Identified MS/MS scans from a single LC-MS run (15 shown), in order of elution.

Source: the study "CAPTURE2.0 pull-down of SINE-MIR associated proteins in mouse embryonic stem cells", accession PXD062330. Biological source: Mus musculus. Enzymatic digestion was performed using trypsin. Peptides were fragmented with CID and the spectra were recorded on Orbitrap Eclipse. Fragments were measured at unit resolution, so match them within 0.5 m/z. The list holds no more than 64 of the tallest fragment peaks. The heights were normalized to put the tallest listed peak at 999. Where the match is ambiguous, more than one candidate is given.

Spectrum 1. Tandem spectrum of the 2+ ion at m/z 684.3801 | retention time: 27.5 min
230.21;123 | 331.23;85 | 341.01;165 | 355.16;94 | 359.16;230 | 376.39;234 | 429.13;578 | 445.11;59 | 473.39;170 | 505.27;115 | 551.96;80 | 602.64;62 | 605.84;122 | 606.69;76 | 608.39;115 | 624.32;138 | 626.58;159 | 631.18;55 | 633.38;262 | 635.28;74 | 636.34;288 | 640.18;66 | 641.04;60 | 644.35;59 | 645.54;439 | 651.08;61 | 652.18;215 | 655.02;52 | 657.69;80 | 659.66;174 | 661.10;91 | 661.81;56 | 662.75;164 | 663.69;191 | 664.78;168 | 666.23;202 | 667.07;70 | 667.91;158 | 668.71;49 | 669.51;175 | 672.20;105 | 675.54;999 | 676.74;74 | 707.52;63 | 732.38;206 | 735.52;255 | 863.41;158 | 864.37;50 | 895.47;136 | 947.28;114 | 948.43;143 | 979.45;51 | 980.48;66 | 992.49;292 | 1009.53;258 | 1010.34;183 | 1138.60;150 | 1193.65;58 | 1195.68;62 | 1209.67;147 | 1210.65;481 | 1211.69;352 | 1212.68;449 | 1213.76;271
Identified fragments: a_1 at 331.23; b_1 at 359.16; y_1 at 376.39; a_2 at 445.11; b_2 at 473.39; y_2 at 505.27; a_3 at 608.39; y_3 at 633.38; b_3 at 636.34; precursor-H2O^2+ at 675.54; a_4 at 707.52; y_4 at 732.38; b_4 at 735.52; b_5 at 863.41; b_5 iso1 at 864.37; y_5 at 895.47; b_6 at 992.49; y_6 at 1009.53; y_6 iso1 at 1010.34
Candidates:
1. [TMT6plex]-ENYVQEK[TMT6plex] | 0.99
Calculated monoisotopic mass: 1366.7498 Da; Source protein: Kinesin-like protein KIF23 (Kif23, E9Q5G3); Residues the ladder does not order: none

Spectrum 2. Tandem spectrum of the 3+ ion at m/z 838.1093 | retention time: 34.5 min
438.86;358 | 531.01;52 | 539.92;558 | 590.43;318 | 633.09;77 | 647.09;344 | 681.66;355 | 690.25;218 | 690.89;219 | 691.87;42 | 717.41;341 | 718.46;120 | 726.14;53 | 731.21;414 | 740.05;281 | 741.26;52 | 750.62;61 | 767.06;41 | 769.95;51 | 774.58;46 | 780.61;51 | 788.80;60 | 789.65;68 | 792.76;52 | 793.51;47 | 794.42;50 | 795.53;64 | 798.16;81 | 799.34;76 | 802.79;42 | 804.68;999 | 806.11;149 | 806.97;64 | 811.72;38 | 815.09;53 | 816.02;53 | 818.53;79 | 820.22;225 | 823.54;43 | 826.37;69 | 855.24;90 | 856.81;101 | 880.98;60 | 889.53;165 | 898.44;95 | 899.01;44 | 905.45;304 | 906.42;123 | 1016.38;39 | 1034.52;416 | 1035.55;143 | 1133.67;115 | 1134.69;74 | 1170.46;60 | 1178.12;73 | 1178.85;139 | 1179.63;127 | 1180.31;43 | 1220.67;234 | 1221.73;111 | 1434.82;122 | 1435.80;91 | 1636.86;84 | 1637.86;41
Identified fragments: b_4^2+ at 438.86; b_6^2+ at 539.92; b_7^2+ at 590.43; b_8^2+ at 647.09; b_9^2+ at 690.25; y_7 at 717.41; y_7 iso1 at 718.46; b_10-H2O^2+ at 731.21; b_10^2+ at 740.05; b_11-H2O^2+ at 795.53; b_11^2+ at 804.68; b_12^2+ at 855.24; b_13-H2O^2+ at 889.53; b_13^2+ at 898.44; y_9 at 905.45; y_9 iso1 at 906.42; y_10 at 1034.52; y_10 iso1 at 1035.55; y_11 at 1133.67; y_11 iso1 at 1134.69; y_12 at 1220.67; y_12 iso1 at 1221.73; y_14 at 1434.82; y_14 iso1 at 1435.80; y_16 at 1636.86; y_16 iso1 at 1637.86
Candidates:
1. [TMT6plex]-SK[TMT6plex]SDSDTLSVETSPSSVATR | 0.90
Calculated monoisotopic mass: 2511.3070 Da; Source protein: DNA (cytosine-5)-methyltransferase 1 (Dnmt1, P13864); Residues the ladder does not order: S1-D4, S5-D6, P14-R20

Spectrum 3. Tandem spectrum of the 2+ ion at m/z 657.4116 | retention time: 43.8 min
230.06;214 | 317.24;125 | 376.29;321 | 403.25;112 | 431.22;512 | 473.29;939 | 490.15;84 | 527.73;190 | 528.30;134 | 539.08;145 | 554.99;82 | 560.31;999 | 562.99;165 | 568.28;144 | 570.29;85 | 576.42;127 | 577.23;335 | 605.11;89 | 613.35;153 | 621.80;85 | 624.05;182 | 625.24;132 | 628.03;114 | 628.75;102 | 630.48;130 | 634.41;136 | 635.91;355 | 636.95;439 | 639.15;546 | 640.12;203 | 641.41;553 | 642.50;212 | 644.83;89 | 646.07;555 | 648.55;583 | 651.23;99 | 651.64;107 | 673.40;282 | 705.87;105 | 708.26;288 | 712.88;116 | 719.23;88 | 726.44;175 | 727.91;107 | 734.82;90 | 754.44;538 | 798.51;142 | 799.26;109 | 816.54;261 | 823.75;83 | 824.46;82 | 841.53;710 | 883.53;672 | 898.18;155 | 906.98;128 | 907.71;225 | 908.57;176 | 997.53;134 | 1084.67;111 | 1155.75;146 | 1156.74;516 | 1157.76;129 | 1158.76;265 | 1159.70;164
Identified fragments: b_1 at 317.24; y_1 at 376.29; a_2 at 403.25; b_2 at 431.22; y_2 at 473.29; b_3 at 528.30; y_3 at 560.31; a_4 at 613.35; b_4 at 641.41; b_4 iso1 at 642.50; precursor-H2O^2+ at 648.55; y_4 at 673.40; a_5 at 726.44; b_5 at 754.44; b_6-NH3 at 824.46; b_6 at 841.53; y_6 at 883.53; y_7 at 997.53
Candidates:
1. [TMT6plex]-SNPLLSPK[TMT6plex] | 0.99
Calculated monoisotopic mass: 1312.8120 Da; Source protein: Proliferation marker protein Ki-67 (Mki67, E9PVX6); Residues the ladder does not order: none

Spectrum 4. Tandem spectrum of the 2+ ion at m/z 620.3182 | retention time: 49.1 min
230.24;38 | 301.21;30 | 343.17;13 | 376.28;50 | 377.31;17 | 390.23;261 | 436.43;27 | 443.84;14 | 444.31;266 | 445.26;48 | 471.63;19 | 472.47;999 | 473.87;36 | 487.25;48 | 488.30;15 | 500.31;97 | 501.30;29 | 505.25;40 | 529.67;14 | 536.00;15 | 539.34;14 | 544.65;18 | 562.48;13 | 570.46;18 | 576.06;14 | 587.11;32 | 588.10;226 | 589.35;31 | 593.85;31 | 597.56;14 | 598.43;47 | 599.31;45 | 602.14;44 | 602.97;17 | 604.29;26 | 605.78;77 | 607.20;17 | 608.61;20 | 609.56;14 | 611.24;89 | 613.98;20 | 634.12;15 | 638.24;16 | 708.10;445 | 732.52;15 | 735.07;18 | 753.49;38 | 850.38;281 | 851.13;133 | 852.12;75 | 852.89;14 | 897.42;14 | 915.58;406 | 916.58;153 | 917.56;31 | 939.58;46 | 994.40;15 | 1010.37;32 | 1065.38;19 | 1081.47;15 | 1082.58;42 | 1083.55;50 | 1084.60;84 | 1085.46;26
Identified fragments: b_1 at 301.21; y_4 at 390.23; y_5 at 505.25; y_6-NH3 at 589.35; precursor-H2O^2+ at 611.24; y_7 at 753.49; b_5 at 850.38; y_8 at 939.58
Candidates:
1. [TMT6plex]-AWFTDGSAR | 0.99
Calculated monoisotopic mass: 1238.6247 Da; Source protein: Pro-Pol-dUTPase polyprotein (pro-pol-dUTPase, V9H0W7); Residues the ladder does not order: F3-T4, G6-R9

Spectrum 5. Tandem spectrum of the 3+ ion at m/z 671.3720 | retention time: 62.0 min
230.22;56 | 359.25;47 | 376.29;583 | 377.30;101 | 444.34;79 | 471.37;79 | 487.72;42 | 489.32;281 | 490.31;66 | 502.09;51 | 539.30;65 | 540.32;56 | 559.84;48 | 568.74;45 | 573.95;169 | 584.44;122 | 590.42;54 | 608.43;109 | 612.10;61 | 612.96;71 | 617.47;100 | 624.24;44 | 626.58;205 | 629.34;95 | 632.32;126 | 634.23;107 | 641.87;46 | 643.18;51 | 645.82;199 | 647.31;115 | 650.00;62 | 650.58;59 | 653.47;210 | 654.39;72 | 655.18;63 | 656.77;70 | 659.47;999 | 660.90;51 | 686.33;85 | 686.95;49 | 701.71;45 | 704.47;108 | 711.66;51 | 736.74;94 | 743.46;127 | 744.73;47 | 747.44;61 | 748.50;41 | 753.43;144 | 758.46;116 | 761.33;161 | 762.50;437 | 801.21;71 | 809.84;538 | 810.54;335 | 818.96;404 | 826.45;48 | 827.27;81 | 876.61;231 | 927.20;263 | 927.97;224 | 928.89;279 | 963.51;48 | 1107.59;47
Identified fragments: y_1-NH3 at 359.25; y_1 at 376.29; y_1 iso1 at 377.30; y_2-H2O at 471.37; y_2 at 489.32; y_2 iso1 at 490.31; y_11^2+ at 568.74; b_10-H2O^2+ at 573.95; y_3 at 590.42; b_11-H2O^2+ at 617.47; b_11^2+ at 626.58; y_4-H2O at 629.34; b_4 at 634.23; b_12-H2O^2+ at 645.82; y_4 at 647.31; y_5-H2O at 686.33; y_5 at 704.47; y_6-H2O at 743.46; b_5 at 747.44; b_15-H2O^2+ at 753.43; y_6 at 761.33; b_15^2+ at 762.50; b_16-H2O^2+ at 809.84; b_16^2+ at 818.96; b_6 at 876.61; b_7 at 963.51; b_9 at 1107.59
Candidates:
1. [TMT6plex]-SLGFLESGSGSGGGTLK[TMT6plex] | 0.99
Calculated monoisotopic mass: 2011.0992 Da; Source protein: DNA (cytosine-5)-methyltransferase 3-like (Dnmt3l, Q9CWR8); Residues the ladder does not order: S1-F4, G8-S9, G10-S11

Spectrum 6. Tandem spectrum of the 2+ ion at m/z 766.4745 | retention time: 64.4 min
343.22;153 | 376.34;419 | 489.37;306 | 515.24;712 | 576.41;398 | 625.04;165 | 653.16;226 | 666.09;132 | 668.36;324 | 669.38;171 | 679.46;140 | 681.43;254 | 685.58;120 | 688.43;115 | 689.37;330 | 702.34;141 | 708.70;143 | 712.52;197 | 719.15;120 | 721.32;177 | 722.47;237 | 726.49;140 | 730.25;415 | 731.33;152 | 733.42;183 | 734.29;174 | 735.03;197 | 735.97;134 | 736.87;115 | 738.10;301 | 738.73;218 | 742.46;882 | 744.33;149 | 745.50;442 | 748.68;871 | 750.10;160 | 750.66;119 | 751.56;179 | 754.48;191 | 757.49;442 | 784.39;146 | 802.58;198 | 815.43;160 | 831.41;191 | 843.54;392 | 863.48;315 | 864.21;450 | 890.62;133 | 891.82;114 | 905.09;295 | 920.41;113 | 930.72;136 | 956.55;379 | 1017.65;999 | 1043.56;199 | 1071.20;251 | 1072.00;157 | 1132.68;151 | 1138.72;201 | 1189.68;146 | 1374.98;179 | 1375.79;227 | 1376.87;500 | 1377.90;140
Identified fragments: y_1 at 376.34; y_2 at 489.37; b_3 at 515.24; y_3 at 576.41; y_4 at 689.37; b_5-H2O at 712.52; b_5 at 730.25; b_5 iso1 at 731.33; precursor-H2O^2+ at 757.49; y_5 at 802.58; b_6 at 843.54; y_6 at 930.72; b_7 at 956.55; y_7 at 1017.65; b_8 at 1043.56; y_8 at 1132.68; b_9-H2O at 1138.72
Candidates:
1. [TMT6plex]-GLDSQLISLK[TMT6plex] | 0.98
Calculated monoisotopic mass: 1530.9387 Da; Source protein: REST corepressor 2 (Rcor2, Q8C796); Residues the ladder does not order: G1-L2

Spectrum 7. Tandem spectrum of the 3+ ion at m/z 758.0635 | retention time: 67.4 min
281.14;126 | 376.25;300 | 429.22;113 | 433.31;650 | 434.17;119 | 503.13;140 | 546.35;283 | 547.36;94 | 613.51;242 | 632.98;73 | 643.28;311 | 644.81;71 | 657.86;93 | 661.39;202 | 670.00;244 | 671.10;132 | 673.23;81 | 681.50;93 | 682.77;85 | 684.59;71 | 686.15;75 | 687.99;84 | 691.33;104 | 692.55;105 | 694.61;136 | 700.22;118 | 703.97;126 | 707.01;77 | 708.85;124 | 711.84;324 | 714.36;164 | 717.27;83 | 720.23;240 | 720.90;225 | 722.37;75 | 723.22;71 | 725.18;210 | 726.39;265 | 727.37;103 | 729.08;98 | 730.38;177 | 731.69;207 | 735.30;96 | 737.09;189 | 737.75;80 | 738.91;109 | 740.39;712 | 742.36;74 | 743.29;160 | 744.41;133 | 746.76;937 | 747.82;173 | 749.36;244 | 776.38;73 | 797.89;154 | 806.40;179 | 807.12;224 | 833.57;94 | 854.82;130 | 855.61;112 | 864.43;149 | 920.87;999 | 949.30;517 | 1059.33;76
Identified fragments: y_1 at 376.25; y_2 at 433.31; y_2 iso1 at 434.17; y_3 at 546.35; y_3 iso1 at 547.36; b_9^2+ at 613.51; y_4 at 661.39; b_10^2+ at 670.00; y_11^2+ at 711.84; b_13^2+ at 806.40; y_6 at 833.57; b_15^2+ at 920.87; b_16^2+ at 949.30
Candidates:
1. [TMT6plex]-TVYDAADMELTATDIGK[TMT6plex] | 0.99
Calculated monoisotopic mass: 2271.1710 Da; Source protein: Shugoshin 2A (Sgo2a, Q7TSY8); Residues the ladder does not order: T1-A6, D7-E9, A12-T13

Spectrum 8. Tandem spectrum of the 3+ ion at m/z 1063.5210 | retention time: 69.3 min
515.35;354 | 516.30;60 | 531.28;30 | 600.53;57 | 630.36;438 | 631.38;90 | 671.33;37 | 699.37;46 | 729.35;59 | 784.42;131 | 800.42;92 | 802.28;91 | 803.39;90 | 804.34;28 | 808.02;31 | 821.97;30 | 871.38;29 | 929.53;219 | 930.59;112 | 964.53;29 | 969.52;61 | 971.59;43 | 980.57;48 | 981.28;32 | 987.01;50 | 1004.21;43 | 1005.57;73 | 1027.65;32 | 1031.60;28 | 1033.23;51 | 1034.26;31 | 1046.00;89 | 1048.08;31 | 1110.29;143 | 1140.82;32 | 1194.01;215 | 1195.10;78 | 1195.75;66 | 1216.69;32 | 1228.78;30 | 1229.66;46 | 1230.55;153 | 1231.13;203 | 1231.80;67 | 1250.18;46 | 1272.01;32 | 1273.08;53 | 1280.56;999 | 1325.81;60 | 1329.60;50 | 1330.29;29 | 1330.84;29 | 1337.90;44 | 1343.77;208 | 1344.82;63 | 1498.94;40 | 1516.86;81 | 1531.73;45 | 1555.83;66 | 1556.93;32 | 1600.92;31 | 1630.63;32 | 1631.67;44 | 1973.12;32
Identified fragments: y_5 at 515.35; y_5 iso1 at 516.30; y_6 at 630.36; y_6 iso1 at 631.38; b_5 at 699.37; y_7 at 729.35; y_8 at 800.42; b_7 at 929.53; b_7 iso1 at 930.59; b_18^2+ at 987.01; y_12 at 1216.69; b_23^2+ at 1230.55; b_24^2+ at 1280.56; b_11 at 1325.81; b_25^2+ at 1337.90; b_13 at 1555.83; b_13 iso1 at 1556.93; b_18 at 1973.12
Candidates:
1. [TMT6plex]-EAGIVTEPLGEMVDSSGASEEAAVDPGSVR | 0.90
Calculated monoisotopic mass: 3187.5394 Da; Source protein: Histone-lysine N-methyltransferase NSD2 (Nsd2, Q8BVE8); Residues the ladder does not order: E1-V5, T6-E7, P8-E11, M12-V13, D14-A18, S19-A22, P26-R30

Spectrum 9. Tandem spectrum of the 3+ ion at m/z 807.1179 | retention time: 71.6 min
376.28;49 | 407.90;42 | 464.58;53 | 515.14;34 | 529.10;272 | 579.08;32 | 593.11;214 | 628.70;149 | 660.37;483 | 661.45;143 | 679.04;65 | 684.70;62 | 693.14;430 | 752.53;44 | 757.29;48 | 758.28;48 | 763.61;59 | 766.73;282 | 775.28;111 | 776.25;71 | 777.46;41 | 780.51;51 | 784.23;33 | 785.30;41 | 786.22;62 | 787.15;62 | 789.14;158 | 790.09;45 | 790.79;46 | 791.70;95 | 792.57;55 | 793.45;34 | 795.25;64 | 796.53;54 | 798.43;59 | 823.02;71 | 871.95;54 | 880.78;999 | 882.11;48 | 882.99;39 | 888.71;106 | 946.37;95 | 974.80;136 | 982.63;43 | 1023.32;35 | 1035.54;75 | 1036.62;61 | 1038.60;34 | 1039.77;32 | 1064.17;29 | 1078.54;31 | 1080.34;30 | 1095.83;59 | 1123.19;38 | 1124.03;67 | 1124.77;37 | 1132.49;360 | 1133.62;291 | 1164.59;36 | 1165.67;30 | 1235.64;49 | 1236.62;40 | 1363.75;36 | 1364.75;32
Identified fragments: b_5^2+ or y_5 at 529.10; b_6^2+ at 593.11; b_7^2+ at 628.70; y_6 at 660.37; y_6 iso1 at 661.45; b_8^2+ at 693.14; b_9^2+ at 766.73; y_7 at 775.28; y_7 iso1 at 776.25; b_3-H2O at 796.53; b_10^2+ at 823.02; b_11^2+ at 880.78; y_8 at 888.71; b_12^2+ at 946.37; b_13^2+ at 974.80; b_14^2+ at 1023.32; y_9 at 1035.54; y_9 iso1 at 1036.62; b_16^2+ at 1123.19; y_10 at 1164.59; y_10 iso1 at 1165.67; y_11 at 1235.64; y_11 iso1 at 1236.62; y_12 at 1363.75; y_12 iso1 at 1364.75
Candidates:
1. [TMT6plex]-NIK[TMT6plex]LEQAEFIDMGPLSR | 0.99
Calculated monoisotopic mass: 2418.3347 Da; Residues the ladder does not order: N1-E5, L15-S16

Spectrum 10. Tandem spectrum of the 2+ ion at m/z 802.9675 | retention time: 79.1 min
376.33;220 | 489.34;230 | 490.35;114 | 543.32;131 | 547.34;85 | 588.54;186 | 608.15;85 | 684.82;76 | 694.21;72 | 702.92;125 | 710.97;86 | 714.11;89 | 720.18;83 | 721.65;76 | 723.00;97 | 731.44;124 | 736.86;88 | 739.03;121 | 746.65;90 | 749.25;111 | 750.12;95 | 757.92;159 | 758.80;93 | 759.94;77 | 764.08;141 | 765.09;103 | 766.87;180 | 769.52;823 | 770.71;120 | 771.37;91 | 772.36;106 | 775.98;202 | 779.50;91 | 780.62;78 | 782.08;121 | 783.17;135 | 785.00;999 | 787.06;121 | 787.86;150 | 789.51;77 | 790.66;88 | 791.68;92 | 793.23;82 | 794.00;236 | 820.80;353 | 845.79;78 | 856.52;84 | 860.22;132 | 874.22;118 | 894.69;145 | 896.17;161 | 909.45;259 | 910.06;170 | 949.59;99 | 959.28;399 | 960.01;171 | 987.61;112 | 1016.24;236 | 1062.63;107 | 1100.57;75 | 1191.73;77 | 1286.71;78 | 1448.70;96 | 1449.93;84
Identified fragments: y_1 at 376.33; b_3 at 543.32; y_4-H2O at 731.44; y_4 at 749.25; precursor-H2O^2+ at 794.00; y_5 at 820.80; b_6 at 856.52; y_6 at 949.59; b_7 at 987.61; y_7 at 1062.63; b_8 at 1100.57; y_8 at 1191.73; y_9-H2O at 1286.71
Candidates:
1. [TMT6plex]-ALELEAMLEK[TMT6plex] | 0.99
Calculated monoisotopic mass: 1603.9261 Da; Source protein: Pericentrin (Pcnt, P48725); Residues the ladder does not order: A1-L2

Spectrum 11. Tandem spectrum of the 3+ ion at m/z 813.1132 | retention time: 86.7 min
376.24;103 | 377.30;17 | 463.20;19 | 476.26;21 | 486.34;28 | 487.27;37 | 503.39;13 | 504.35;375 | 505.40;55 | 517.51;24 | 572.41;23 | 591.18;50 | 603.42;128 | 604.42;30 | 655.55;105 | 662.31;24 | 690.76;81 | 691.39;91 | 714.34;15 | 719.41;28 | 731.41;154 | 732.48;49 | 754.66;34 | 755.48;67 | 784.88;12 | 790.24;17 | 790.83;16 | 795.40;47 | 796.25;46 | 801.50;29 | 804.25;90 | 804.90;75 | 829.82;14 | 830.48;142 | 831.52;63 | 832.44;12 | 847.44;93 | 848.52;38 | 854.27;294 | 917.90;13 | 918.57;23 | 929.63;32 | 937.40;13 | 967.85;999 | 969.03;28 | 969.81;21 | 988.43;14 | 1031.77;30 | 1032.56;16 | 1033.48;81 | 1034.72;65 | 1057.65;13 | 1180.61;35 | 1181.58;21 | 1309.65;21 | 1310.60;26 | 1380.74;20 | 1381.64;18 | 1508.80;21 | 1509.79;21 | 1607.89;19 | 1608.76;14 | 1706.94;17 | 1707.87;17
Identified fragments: y_1 at 376.24; y_1 iso1 at 377.30; y_2-H2O at 486.34; y_2-NH3 at 487.27; y_2 at 504.35; y_2 iso1 at 505.40; b_3 at 572.41; y_3 at 603.42; y_3 iso1 at 604.42; b_9^2+ at 655.55; b_10^2+ at 690.76; b_4 at 719.41; y_4 at 731.41; y_4 iso1 at 732.48; b_12-H2O^2+ at 795.40; b_12^2+ at 804.25; y_5 at 830.48; b_6 at 847.44; b_6 iso1 at 848.52; b_13^2+ at 854.27; y_6 at 929.63; b_15^2+ at 967.85; b_16^2+ at 1031.77; b_7 at 1033.48; y_7 at 1057.65; b_8 at 1180.61; b_8 iso1 at 1181.58; b_9 at 1309.65; b_10 at 1380.74; b_10 iso1 at 1381.64; b_11 at 1508.80; b_11 iso1 at 1509.79; b_13 at 1706.94; b_13 iso1 at 1707.87
Candidates:
1. [TMT6plex]-DNIFGAWFEAQVVQVQK[TMT6plex] | 0.99
Calculated monoisotopic mass: 2436.3207 Da; Source protein: E3 ubiquitin-protein ligase UHRF1 (Uhrf1, Q8VDF2); Residues the ladder does not order: D1-I3, G5-A6

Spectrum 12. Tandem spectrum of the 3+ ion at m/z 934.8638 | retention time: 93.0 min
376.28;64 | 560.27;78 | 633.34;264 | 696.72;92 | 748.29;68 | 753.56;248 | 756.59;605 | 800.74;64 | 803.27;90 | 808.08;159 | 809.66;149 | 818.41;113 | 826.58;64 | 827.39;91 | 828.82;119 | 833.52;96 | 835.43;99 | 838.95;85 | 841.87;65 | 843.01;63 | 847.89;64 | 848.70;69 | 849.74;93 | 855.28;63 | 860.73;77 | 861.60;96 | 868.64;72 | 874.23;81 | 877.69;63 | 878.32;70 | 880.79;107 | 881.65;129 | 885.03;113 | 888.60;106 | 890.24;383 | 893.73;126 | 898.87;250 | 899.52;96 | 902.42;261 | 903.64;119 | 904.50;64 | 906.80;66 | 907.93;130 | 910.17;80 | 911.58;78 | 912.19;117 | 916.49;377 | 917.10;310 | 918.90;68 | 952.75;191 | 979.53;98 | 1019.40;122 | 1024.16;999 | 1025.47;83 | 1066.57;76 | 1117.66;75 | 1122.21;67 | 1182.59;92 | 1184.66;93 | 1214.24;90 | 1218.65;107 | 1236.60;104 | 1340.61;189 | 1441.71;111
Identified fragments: y_1 at 376.28; y_3 at 560.27; b_12^2+ at 753.56; y_5 at 756.59; y_6 at 827.39; b_16-H2O^2+ at 979.53; b_17^2+ at 1024.16; b_9 at 1117.66; b_19^2+ at 1122.21; y_9 at 1184.66; b_21^2+ at 1214.24; a_10 at 1236.60
Candidates:
1. [TMT6plex]-IGEGVFGEVFQIINDQAPVALK[TMT6plex] | 0.90
Calculated monoisotopic mass: 2801.5733 Da; Source protein: Serine/threonine-protein kinase haspin (Haspin, Q9Z0R0); Residues the ladder does not order: I1-V9, F10-I12, N14-Q16, P18-V19, A20-L21

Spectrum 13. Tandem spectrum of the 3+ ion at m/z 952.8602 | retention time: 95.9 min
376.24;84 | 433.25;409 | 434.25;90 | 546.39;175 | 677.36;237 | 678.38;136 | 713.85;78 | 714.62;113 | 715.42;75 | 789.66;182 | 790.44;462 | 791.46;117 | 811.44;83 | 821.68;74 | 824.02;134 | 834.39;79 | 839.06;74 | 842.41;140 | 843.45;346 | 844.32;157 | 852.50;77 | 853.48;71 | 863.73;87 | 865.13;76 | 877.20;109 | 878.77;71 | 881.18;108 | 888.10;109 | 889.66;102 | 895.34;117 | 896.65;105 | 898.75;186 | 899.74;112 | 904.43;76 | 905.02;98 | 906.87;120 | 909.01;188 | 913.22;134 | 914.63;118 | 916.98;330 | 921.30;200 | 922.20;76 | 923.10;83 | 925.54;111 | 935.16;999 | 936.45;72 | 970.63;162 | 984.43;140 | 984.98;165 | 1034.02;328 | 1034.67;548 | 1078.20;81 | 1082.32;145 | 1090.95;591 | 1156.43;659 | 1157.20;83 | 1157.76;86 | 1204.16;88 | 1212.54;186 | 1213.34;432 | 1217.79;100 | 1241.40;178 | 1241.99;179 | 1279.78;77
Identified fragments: y_1 at 376.24; y_2 at 433.25; y_2 iso1 at 434.25; y_3 at 546.39; y_4 at 677.36; y_4 iso1 at 678.38; y_10^2+ at 713.85; y_5 at 790.44; y_5 iso1 at 791.46; b_6 at 843.45; b_6 iso1 at 844.32; b_13^2+ at 863.73; y_6 at 889.66; b_15^2+ at 984.98; b_16^2+ at 1034.02; b_17^2+ at 1090.95; b_18^2+ at 1156.43; b_19^2+ at 1212.54; b_20^2+ at 1241.40
Candidates:
1. [TMT6plex]-TAQAIEPYITNFFNQVLMLGK[TMT6plex] | 0.90
Calculated monoisotopic mass: 2855.5661 Da; Source protein: Sister chromatid cohesion protein PDS5 homolog B (Pds5b, Q4VA53); Residues the ladder does not order: T1-E6, P7-N11, N14-Q15

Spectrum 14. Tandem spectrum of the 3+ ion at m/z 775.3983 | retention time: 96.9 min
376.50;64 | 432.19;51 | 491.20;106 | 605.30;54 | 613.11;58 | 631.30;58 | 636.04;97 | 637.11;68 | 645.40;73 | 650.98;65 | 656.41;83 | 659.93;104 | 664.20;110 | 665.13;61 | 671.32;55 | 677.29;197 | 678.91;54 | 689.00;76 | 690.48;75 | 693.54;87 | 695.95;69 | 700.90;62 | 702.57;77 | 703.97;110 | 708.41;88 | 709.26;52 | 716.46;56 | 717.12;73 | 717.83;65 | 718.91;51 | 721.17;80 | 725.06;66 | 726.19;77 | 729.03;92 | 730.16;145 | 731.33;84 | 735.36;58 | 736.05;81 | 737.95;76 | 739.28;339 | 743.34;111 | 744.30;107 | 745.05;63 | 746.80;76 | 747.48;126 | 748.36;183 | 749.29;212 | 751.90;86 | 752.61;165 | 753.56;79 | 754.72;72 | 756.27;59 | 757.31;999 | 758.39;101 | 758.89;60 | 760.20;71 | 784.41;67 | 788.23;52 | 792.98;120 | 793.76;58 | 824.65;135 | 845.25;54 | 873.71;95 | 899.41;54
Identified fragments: b_3 at 432.19; y_2 at 491.20; b_5 at 636.04; y_3 at 677.29; b_6 at 749.29; b_15^2+ at 824.65; y_14^2+ at 873.71
Candidates:
1. [Acetyl]-MEEFGISPGQLVAVFWDK[TMT6plex] | 0.99
Calculated monoisotopic mass: 2323.1761 Da; Source protein: Anamorsin (Ciapin1, Q8WTY4); Residues the ladder does not order: M1-E3, S7-F15, D17-K18

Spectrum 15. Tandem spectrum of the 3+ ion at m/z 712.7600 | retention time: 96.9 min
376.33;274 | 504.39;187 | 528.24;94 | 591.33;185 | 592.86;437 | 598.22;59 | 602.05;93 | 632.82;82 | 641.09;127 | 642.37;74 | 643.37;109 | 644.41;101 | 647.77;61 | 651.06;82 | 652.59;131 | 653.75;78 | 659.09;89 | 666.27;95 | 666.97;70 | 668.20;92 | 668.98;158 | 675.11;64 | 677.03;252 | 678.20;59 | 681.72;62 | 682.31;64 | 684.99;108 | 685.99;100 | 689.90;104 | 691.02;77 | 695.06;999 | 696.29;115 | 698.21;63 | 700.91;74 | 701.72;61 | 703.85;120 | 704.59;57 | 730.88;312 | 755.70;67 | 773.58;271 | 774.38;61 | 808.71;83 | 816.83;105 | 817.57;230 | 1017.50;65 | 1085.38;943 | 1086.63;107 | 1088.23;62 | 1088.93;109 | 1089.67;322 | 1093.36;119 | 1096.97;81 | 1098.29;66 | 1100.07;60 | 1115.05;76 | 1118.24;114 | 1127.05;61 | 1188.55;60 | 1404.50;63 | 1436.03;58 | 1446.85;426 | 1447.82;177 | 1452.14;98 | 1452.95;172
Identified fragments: y_1 at 376.33; y_2 at 504.39; b_8^2+ at 528.24; y_3 at 591.33; b_9-H2O^2+ at 592.86; b_9^2+ at 602.05; b_4 at 642.37; b_10-H2O^2+ at 643.37; b_10^2+ at 652.59; y_4 at 704.59; b_5 at 755.70; b_12^2+ at 773.58
Candidates:
1. [TMT6plex]-LLSVLAQTFTELSQK[TMT6plex] | 0.90
Calculated monoisotopic mass: 2135.2608 Da; Residues the ladder does not order: L1-V4, A6-T8